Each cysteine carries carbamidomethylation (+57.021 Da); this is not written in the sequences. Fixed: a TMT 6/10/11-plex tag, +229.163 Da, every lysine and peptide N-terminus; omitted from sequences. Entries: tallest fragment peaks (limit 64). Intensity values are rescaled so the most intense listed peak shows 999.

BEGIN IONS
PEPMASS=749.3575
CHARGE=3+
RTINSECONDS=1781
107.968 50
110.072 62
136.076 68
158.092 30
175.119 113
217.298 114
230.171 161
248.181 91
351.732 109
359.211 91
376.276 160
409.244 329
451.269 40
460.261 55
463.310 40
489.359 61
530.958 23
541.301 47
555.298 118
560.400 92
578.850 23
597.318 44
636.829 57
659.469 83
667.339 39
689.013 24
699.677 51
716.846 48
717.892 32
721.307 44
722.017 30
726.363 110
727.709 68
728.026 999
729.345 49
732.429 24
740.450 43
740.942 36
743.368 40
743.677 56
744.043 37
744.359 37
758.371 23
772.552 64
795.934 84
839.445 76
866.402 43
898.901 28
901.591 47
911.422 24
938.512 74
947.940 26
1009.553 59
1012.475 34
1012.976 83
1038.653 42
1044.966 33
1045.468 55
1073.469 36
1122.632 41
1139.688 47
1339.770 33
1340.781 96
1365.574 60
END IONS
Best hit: KDDYEYCM(ox)SEYLR
Conf.: very high, 99%
Mass error: +3.1 ppm | Matched intensity: 46% | Bond coverage: 8 of 12 | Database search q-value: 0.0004 | Protein match: Geranylgeranyl transferase type-2 subunit beta (Rabggtb, Q08603) | Position in protein: 34-46 | Organism: Rattus norvegicus
Fragment ions: 728.026 = p-64^3 | 409.244 = b3^2 | 230.171 = whole tag | 555.298 = b5^2 | 175.119 = y1 | 351.732 = b2^2 | 136.076 = Imm-Y | 1365.574 = y10-64 | 636.829 = b6^2 | 743.677 = p-17^3 | 716.846 = b7^2 | 451.269 = y3 | 667.339 = y5 | 1073.469 = y8-64 | 158.092 = y1-17
Apparently also in the isolation window: ETHEIVALK, charge 2, m/z 749.46; its peaks: 376.276 = y1 | 460.261 = b2 | 489.359 = y2 | 560.400 = y3 | 597.318 = b3 | 659.469 = y4 | 726.363 = b4 | 772.552 = y5 | 839.445 = b5 | 901.591 = y6 | 938.512 = b6 | 1009.553 = b7 | 1038.653 = y7 | 1122.632 = b8

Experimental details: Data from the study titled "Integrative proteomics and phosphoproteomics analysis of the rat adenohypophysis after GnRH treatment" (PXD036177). Species sampled: Rattus norvegicus. Sample conditions: material: adenohypophysis; multiplexed conditions: negative control and GnRH (gonadorelin) treated. Digest: trypsin. MS2 spectra: HCD, acquired on Q Exactive HF.